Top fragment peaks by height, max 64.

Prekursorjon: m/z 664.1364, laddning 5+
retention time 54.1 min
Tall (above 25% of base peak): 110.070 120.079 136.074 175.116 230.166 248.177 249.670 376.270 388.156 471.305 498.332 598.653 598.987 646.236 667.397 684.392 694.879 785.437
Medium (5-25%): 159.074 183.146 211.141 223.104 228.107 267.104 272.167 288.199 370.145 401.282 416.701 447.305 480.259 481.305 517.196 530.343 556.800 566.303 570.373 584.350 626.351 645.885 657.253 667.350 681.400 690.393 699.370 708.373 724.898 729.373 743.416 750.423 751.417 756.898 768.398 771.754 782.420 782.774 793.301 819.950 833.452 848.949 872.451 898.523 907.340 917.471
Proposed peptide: SYHEEFNPPK[+229.1629]EPM[+15.9949]K[+229.1629]DDITGEPLIR
P(correct): 0.95
Elemental formula: C142[13C]8H232N34[15N]2O46S | Calculated monoisotopic mass: 3315.6851 Da | Precursor mass error: -11.9 ppm | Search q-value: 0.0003 | Protein match: Adenylate kinase 2, mitochondrial (Ak2, Q9WTP6) | Taxon: Mus musculus | Precursor neutral mass: 3315.646 Da | Residues the ladder does not order: S1-H3, P9-M13, K14-D16, G19-E20
Peak identities:
* 110.070 = Imm-H
* 120.079 = Imm-F
* 136.074 = Imm-Y
* 159.074 = internal TG
* 175.116 = y1
* 183.146 = internal PL-CO
* 211.141 = internal PL
* 223.104 = a2
* 230.166 = cleaved tag
* 249.670 = y4 2+
* 267.104 = internal HE
* 288.199 = y2
* 370.145 = b3-H2O
* 388.156 = b3
* 401.282 = y3
* 481.305 = y4-NH3
* 498.332 = y4
* 517.196 = b4
* 584.350 = internal PK[+229.1629]E
* 646.236 = b5
* 681.400 = internal PPK[+229.1629]E
* 684.392 = y6
* 743.416 = y11 2+
* 771.754 = y16 3+
* 785.437 = y7
* 793.301 = b6
* 898.523 = y8
* 907.340 = b7

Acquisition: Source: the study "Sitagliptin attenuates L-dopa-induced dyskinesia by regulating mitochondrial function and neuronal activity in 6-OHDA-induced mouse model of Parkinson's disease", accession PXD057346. Sampled organism(s): Mus musculus. Experimental condition: run type: fraction series; material: striatum; mixed conditions: vehicle + L-dopa and sitagliptin + L-dopa; fraction: fraction 07. The proteins underwent trypsin digestion. Note that the data were acquired on Orbitrap Exploris 240 with HCD fragmentation.